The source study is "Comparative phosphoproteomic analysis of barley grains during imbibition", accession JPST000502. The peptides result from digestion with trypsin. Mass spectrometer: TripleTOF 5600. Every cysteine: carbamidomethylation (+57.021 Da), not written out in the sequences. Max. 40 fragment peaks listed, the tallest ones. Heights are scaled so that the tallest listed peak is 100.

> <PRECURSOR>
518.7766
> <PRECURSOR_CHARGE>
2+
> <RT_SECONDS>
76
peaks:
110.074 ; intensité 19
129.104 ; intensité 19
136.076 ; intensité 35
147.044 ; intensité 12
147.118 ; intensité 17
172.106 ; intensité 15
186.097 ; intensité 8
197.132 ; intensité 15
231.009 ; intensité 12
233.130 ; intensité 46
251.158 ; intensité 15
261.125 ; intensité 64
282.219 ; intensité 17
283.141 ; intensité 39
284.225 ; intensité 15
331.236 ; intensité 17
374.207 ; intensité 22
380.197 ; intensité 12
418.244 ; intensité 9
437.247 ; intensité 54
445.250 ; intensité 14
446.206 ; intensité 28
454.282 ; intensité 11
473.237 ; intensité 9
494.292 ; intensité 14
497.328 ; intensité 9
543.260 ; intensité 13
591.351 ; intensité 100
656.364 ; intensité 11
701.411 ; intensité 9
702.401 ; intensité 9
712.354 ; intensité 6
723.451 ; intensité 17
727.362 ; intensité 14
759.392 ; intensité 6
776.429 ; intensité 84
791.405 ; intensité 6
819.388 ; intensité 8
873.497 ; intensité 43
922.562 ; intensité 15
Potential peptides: {"YPGQPYLAK": "confident, 99%"}
Modifications: none
Molecular formula: C50H73N11O13
Monoisotopic mass: 1035.5389 Da
Precursor mass error: -0.3 ppm
Explained intensity: 68%
Backbone bonds with an ion: 5 of 8
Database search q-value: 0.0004
What each peak is: 129.104 is y_1-H2O; 136.076 is Imm-Y; 233.130 is a_2; 261.125 is b_2; 283.141 is internal PGQ; 331.236 is y_3; 374.207 is internal PYL; 380.197 is internal PGQP; 437.247 is y_8²⁺; 445.250 is internal PYLA; 446.206 is b_4; 494.292 is y_4; 543.260 is b_5; 591.351 is y_5; 776.429 is y_7; 873.497 is y_8